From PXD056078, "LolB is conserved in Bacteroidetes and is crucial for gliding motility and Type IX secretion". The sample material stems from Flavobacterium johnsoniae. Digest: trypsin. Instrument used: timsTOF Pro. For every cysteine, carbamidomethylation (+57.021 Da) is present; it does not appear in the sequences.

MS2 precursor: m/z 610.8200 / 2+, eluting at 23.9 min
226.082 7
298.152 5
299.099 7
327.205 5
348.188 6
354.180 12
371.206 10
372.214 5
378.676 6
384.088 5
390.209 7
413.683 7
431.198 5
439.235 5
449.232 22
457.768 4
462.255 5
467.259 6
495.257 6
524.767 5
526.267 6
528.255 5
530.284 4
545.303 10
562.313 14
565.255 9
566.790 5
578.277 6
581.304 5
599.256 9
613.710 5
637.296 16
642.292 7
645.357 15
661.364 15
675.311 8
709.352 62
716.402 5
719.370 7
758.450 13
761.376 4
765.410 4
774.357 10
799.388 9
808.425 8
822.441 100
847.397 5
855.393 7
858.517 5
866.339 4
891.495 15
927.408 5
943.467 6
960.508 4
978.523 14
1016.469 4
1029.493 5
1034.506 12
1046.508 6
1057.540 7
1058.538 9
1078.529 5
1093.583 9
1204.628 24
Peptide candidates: {"GANGVIM[Oxidation]ITSNK": 0.99}
Modified residues: oxidation on M7; Calculated monoisotopic mass: 1219.6231 Da; Error: +1.9 ppm; Matched intensity: 42%; Protein match: TonB-linked outer membrane protein, SusC/RagA family (SAMN05444388_11739, A0A1M5VFT2); Residues: 225-236; Stretches of unproven order: G1-N3, G4-V5, S10-K12
Ions assigned:
m/z 822.441: y7
m/z 709.352: y6
m/z 449.232: y4
m/z 645.357: y6-64
m/z 562.313: y5
m/z 978.523: y9
m/z 545.303: y5-17
m/z 226.082: b3-17
m/z 642.292: b7-17
m/z 943.467: b10-17
m/z 495.257: b6-17
m/z 348.188: y3
m/z 960.508: y9-18